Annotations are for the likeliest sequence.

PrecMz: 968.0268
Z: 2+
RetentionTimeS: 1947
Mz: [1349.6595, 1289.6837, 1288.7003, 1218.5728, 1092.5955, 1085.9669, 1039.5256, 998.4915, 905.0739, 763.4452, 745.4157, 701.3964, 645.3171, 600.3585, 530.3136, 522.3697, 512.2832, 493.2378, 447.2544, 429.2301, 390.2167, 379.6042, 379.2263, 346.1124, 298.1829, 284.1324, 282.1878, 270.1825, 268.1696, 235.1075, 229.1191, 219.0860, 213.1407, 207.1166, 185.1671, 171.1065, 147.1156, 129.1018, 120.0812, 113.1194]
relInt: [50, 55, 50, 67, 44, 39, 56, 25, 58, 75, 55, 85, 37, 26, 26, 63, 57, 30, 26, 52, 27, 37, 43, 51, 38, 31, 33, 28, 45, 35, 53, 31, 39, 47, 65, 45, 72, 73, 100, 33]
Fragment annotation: immonium F 120.08, y1-18 129.10, y1 147.12, a2 185.17, b3-18 282.19, int VTP 298.18, y3 390.22, b4 447.25, int LYDT 493.24, y5 600.36, y6 701.40, y9 1092.60, y11 1288.70, y11 isotope 1289.68
Peptide call: LVSFVTPVLYDTPIWGK (0.90)
Modifications: none
Molecular formula: C95H143N19O24
Monoisotopic mass: 1934.0553 Da
Precursor mass error: -8.4 ppm
Backbone bonds with an ion: 7 of 16
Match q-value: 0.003
Protein match: Neutral ceramidase (LOC409628, A0A7M7GRB8)
Measured neutral mass: 1934.039 Da
Termini: one end was not made by the enzyme
Residues whose order the peaks leave open: L1-F4, V5-T6, P7-V8, L9-D11, P13-I14, W15-G16

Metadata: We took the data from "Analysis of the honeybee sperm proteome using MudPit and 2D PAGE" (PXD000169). Biological source: Apis mellifera. The sample: material: sperm; time: adult male, 2-3 weeks after emergence; method: MudPIT, strong cation exchange then C18, Agilent QTOF. Protease: trypsin.